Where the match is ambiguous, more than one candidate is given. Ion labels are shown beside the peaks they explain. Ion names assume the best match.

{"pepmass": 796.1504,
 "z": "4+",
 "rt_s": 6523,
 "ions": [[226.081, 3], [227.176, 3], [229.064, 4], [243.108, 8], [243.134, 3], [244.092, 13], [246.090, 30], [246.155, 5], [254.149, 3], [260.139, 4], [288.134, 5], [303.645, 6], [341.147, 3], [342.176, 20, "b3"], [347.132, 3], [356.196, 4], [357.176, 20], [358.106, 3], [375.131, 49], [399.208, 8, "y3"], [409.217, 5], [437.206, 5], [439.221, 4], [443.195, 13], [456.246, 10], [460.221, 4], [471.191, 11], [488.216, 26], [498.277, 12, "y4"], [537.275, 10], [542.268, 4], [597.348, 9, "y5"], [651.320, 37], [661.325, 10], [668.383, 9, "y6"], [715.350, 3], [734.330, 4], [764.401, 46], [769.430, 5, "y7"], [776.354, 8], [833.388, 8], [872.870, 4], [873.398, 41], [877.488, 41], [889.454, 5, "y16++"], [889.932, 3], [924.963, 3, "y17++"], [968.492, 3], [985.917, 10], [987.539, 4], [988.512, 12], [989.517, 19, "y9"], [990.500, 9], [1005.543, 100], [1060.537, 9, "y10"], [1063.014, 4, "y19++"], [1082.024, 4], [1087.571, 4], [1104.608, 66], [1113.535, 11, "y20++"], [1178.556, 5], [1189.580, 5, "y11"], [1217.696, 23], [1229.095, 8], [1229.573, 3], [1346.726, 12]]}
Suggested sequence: VNQIGTLTETFEAIEM[+15.9949]AKEAGYTAVVSHR 0.90
Formula: C138H221N37O47S; Monoisotopic mass: 3180.5761 Da; Precursor error: -1.1 ppm; Cleavages seen: 13 of 28; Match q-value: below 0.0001; Species: Streptococcus mutans; Order not fixed by the main ion series: V1-Q3, I4-E9, F11-E12, I14-K18, G21-Y22, S27-R29

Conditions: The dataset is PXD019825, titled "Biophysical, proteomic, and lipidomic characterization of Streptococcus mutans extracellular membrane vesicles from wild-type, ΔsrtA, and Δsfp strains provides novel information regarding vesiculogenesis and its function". The sample is from Streptococcus mutans serotype C. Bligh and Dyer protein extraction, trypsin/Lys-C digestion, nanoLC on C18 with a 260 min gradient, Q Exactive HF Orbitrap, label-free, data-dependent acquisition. Recorded for this sample: material: cytoplasmic membrane; medium: Terleckyj defined medium; genotype: sfp deletion. The proteins underwent trypsin digestion. Note that the instrument was Q Exactive HF.